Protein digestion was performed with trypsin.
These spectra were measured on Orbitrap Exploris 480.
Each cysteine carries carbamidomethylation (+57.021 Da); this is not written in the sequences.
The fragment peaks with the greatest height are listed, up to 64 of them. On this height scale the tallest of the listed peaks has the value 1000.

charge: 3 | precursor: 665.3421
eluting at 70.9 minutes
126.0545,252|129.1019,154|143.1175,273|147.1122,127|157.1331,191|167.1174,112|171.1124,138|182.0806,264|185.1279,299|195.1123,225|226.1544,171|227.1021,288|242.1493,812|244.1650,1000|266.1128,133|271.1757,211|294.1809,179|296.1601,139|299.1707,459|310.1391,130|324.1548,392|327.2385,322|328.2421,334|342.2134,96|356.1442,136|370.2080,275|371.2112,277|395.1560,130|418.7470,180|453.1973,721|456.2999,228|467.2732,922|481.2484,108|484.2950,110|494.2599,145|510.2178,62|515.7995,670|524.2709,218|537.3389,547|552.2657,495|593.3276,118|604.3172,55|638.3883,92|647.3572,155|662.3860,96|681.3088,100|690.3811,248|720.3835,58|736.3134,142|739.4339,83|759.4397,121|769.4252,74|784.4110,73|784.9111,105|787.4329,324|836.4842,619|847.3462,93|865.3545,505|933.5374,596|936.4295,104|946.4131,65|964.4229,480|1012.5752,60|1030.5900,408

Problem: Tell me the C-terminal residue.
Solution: Residue: lysine (K).

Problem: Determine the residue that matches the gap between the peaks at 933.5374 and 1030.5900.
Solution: The interval measures 97.0526 and matches proline (P), residue mass 97.0528.

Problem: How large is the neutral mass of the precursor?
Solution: The expression (m/z − 1.00728) × 3 evaluates to 1993.004 Da.

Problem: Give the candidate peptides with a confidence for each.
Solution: EGPEPPEEVPPPTTPPVPK
ID confidence: very strong
Runners-up: none found

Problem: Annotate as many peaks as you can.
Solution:
- 129.1019: y1-H2O+
- 147.1122: y1+
- 167.1174: internal PP-CO
- 195.1123: internal PP
- 226.1544: y2-H2O+
- 227.1021: internal PE
- 244.1650: y2+
- 266.1128: b3-H2O+
- 294.1809: internal VPP
- 296.1601: internal PPT
- 324.1548: internal PEP
- 356.1442: internal PEE
- 395.1560: b4-H2O+
- 418.7470: y8++
- 453.1973: internal EPPE
- 467.2732: y9++
- 494.2599: internal PPPTT
- 510.2178: b5+
- 515.7995: y10++
- 537.3389: y5+
- 552.2657: internal PPEEV
- 593.3276: internal PTTPPV
- 638.3883: y6+
- 736.3134: b7+
- 739.4339: y7+
- 836.4842: y8+
- 847.3462: b8-H2O+
- 865.3545: b8+
- 933.5374: y9+
- 936.4295: a9+
- 946.4131: b9-H2O+
- 964.4229: b9+
- 1012.5752: y10-H2O+
- 1030.5900: y10+

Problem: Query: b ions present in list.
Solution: b5, b7, b8 and b9.